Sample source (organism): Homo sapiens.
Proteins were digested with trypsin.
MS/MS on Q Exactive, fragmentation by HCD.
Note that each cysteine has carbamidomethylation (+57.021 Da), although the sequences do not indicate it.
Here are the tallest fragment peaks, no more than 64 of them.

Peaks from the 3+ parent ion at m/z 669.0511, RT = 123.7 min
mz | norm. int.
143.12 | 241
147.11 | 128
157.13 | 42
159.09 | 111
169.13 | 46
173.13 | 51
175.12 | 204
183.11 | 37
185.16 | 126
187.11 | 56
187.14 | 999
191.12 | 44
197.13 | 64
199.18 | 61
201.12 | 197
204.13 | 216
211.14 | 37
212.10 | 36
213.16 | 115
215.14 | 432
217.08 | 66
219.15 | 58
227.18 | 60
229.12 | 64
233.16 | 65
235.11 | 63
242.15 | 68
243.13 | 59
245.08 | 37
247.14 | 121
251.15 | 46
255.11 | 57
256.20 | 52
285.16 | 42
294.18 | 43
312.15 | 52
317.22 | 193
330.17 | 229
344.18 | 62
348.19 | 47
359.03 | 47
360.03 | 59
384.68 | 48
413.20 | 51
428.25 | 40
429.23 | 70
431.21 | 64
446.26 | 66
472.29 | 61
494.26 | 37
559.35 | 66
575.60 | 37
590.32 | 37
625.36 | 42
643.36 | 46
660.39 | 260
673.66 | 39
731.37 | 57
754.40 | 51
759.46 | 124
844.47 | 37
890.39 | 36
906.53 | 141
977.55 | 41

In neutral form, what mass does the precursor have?
Subtract 1.00728 from the m/z and multiply the result by 3: 2004.131 Da.

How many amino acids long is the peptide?
Residue count: 19.

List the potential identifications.
TITDIVLNGTAFVTLEIGK - 90%

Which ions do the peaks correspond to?
a2+ 187.14
b2+ 215.14
y6+ 660.39
int ITD 330.17
y2+ 204.13
int VT 201.12
y3+ 317.22
y8+ 906.53
y1+ 147.11
int IV-CO 185.16
y7+ 759.46
int FV 247.14
int IV 213.16
y4-NH3+ 429.23
int TD 217.08
y4+ 446.26
y5+ 559.35
b4+ 431.21
b2-H2O+ 197.13
int DI 229.12
int TLE 344.18
int LE 243.13
int FV-CO 219.15
y2-NH3+ 187.11
int ITD-H2O 312.15
b4-H2O+ 413.20
int VT-CO 173.13
int FVT 348.19
b6+ 643.36
int LNG 285.16
y9+ 977.55
y4-H2O+ 428.25
int VT-H2O 183.11

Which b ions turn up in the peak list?
b2, b4 and b6.

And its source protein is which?
2,4-dienoyl-CoA reductase [(3E)-enoyl-CoA-producing], mitochondrial (DECR1, Q16698), residues 163 to 181.

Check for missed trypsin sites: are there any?
Missed cleavages: none.